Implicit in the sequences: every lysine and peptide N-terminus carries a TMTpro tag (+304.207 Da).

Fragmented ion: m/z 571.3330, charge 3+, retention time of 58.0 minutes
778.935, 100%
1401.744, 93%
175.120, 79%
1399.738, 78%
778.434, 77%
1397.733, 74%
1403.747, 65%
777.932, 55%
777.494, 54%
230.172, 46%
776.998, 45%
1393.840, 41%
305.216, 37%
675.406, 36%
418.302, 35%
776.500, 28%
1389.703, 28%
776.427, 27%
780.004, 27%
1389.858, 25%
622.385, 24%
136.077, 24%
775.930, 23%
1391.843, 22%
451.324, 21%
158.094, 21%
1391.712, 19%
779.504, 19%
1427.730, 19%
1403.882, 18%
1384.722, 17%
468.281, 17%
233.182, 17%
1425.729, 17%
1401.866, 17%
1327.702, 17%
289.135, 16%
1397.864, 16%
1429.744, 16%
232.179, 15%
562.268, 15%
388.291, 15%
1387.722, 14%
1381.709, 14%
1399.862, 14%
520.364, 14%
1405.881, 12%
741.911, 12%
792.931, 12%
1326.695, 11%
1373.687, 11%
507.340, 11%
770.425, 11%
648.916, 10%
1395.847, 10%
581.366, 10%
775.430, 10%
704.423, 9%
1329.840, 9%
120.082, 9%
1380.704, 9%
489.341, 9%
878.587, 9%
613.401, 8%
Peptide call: YIKETYMR
How sure: good, 90%
Other candidates: none
Modifications: only the fixed ones
Formula: C66[13C]14H128N14[15N]4O20S
Mass error: +8.6 ppm
Backbone bonds with an ion: 5 of 7
Order taken from the database: E4-T5, Y6-M7
Marked peaks:
136.077: immonium Y
158.094: y1-NH3
175.120: y1
289.135: y2-NH3
305.216: whole tag
468.281: b1
507.340: b3 2+
581.366: b2
622.385: b5 2+

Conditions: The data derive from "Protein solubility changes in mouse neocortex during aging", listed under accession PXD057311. Sample species: Mus musculus. Recorded for this sample: run type: fraction series; material: neocortex; fraction: basic pH fraction 20. The enzyme used for digestion was trypsin. Fragmentation: HCD; instrument: Orbitrap Exploris 480.